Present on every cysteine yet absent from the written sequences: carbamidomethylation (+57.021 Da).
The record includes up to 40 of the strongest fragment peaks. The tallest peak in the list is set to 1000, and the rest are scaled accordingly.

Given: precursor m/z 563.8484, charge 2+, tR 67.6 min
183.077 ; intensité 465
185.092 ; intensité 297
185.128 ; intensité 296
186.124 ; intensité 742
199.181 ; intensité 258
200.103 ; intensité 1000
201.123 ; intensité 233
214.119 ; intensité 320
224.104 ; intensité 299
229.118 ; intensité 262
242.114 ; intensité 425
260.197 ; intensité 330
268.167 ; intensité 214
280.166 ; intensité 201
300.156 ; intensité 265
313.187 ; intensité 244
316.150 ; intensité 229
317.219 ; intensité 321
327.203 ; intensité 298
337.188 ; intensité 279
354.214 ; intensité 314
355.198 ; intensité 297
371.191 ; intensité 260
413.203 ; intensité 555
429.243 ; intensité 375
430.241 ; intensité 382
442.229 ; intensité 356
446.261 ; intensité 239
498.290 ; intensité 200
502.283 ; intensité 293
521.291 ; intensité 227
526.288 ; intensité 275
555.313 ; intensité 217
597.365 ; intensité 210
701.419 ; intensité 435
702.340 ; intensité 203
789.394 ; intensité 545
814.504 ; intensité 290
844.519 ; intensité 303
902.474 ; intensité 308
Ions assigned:
* 260.20 = y2 +LK
* 446.26 = y4 +DA
* 701.42 = y7 +AAI
* 814.50 = y8 +L
* 200.10 = b2 +AQ
* 313.19 = b3 +L
* 183.08 = b2-NH3
* 300.16 = internal AID
* 371.19 = internal AAID
Leading candidate: AQLLAAIDALK - near certain
Elemental formula: C51H91N13O15
Monoisotopic mass: 1125.6758 Da
Matched intensity: 27%
Bond coverage: 5 of 10
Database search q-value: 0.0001
Residues whose order the peaks leave open: A1-Q2, A5-I7, D8-A9, L10-K11

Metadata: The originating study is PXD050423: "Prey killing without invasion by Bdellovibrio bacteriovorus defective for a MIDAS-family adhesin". Proteins were cut into peptides with trypsin. The mass spectrometer used was Q Exactive, with HCD as the fragmentation method.